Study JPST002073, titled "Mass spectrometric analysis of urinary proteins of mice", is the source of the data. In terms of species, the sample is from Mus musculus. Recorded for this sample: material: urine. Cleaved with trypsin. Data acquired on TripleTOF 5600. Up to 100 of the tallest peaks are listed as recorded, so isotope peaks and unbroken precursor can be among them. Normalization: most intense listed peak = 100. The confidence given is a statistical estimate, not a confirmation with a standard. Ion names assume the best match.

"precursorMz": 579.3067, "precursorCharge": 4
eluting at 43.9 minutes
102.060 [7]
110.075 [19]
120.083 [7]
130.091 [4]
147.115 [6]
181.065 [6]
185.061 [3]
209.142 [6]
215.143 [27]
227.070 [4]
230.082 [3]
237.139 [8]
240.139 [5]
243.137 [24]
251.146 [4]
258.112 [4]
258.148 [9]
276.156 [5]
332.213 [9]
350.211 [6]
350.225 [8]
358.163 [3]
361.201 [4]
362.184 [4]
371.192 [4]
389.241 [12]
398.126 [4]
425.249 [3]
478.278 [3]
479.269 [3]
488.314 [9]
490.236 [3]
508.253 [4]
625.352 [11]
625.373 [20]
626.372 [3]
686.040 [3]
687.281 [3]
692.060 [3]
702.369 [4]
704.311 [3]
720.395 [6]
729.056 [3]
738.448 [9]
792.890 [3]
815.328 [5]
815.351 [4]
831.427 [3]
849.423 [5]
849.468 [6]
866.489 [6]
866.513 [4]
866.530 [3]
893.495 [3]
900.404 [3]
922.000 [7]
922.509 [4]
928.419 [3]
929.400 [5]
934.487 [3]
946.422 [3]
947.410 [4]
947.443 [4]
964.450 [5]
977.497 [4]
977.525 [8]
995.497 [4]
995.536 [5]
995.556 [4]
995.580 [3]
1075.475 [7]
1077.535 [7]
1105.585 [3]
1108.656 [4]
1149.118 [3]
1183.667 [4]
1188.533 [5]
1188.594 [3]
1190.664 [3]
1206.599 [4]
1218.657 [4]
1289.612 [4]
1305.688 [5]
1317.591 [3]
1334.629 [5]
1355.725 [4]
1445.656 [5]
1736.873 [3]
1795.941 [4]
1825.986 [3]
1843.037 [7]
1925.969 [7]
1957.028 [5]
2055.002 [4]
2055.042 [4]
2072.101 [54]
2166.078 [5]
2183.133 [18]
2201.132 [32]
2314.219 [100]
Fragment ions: [(147.115, "y1 +K"), (276.156, "y2 +E"), (389.241, "y3 +L"), (488.314, "y4 +V"), (625.373, "y5 +H"), (738.448, "y6 +I"), (866.513, "y7 +Q"), (995.556, "y8 +E"), (1108.656, "y9 +L"), (893.495, "y14^2"), (1843.037, "y15 +G"), (922.000, "y15^2"), (1957.028, "y16 +N"), (2072.101, "y17 +D"), (2201.132, "y18 +E"), (243.137, "b2 +IE"), (358.163, "b3 +D"), (946.422, "b8"), (1206.599, "b10 +LF"), (1925.969, "b16"), (258.148, "y2-18"), (849.468, "y7-17"), (425.249, "y7-17^2"), (977.525, "y8-18"), (1825.986, "y15-17"), (2055.042, "y17-17"), (2183.133, "y18-18"), (928.419, "b8-18"), (929.400, "b8-17"), (1188.594, "b10-18"), (215.143, "a2"), (2314.219, "parent"), (258.112, "int. EQ"), (371.192, "int. LEQ"), (478.278, "int. QIHV"), (508.253, "int. EQIH"), (110.075, "imm(H)"), (120.083, "imm(F)"), (626.372, "y5 M+1"), (922.509, "y15^2 M+1")]
Candidates, best first:
1. IEDNGNFRLFLEQIHVLEK (almost certain, 99%)
PTMs: none
Molecular formula: C105H164N28O31
Precursor error: -6.1 ppm
Bonds covered: 15 of 18
Neutral mass: 2313.198 Da
Order not fixed by the main ion series: N6-R8, L9-F10